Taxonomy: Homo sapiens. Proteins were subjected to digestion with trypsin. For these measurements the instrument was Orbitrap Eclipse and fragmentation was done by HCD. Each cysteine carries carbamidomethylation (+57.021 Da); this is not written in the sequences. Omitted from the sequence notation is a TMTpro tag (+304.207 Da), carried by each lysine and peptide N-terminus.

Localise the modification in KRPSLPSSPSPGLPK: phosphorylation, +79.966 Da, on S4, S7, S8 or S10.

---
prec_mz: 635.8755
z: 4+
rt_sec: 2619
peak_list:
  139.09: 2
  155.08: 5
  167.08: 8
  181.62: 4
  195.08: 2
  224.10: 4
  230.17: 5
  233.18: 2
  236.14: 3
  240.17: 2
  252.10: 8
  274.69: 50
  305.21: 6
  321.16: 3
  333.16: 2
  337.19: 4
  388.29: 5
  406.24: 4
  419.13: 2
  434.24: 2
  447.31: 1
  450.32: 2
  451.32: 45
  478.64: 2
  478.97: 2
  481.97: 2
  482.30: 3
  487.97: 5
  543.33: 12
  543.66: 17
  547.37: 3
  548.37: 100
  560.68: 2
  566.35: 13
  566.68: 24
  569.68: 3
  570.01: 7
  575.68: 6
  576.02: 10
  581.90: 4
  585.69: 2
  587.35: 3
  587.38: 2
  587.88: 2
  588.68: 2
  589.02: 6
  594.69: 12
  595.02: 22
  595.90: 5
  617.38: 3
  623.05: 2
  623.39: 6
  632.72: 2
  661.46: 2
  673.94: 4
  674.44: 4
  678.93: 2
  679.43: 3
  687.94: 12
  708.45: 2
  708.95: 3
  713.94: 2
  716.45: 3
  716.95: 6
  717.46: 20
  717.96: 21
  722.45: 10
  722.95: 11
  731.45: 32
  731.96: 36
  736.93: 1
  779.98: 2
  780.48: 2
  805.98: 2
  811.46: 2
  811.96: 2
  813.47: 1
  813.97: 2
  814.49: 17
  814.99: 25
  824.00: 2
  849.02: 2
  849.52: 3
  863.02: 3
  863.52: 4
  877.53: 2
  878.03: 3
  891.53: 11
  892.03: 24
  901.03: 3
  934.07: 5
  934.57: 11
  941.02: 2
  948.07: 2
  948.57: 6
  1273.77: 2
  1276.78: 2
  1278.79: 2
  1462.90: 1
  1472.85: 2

Result: site S10, KRPSLPSSPS(ph)PGLPK. Modification at S10 explains b8 3+ at 487.97, b8 2+ at 731.45 and b9 2+ at 779.98; modification at S8 does not. A modification at S10 accounts for b8 3+ at 487.97, b7 2+ at 687.94 and b8 2+ at 731.45, whereas one at S7 does not. Ion evidence (b8 3+ at 487.97, b7 2+ at 687.94 and b8 2+ at 731.45) fits S10, not S4.

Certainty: 90%
Other possibilities: KRPSLPSS(ph)PSPGLPK | 10%
Peak assignments (first sequence): 451.32 -> y1 +K, 548.37 -> y2 +P, 274.69 -> y2 2+, 661.46 -> y3 +L, 447.31 -> b2 2+ +KR, 595.90 -> b5 2+ +PSL, 687.94 -> b7 2+ +PS, 731.45 -> b8 2+ +S, 487.97 -> b8 3+, 779.98 -> b9 2+ +P, 587.38 -> b5-NH3 2+, 678.93 -> b7-H2O 2+, 679.43 -> b7-NH3 2+, 722.45 -> b8-H2O 2+, 814.49 -> b10-H3PO4 2+, 863.02 -> b11-H3PO4 2+, 891.53 -> b12-H3PO4 2+, 948.07 -> b13-H3PO4 2+, 155.08 -> internal-PG, 419.13 -> internal-PS(ph)PG, 305.21 -> cleaved tag, 587.88 -> b5-NH3 2+ iso1, 722.95 -> b8-H2O 2+ iso1, 731.96 -> b8 2+ iso1, 780.48 -> b9 2+ iso1, 814.99 -> b10-H3PO4 2+ iso1, 863.52 -> b11-H3PO4 2+ iso1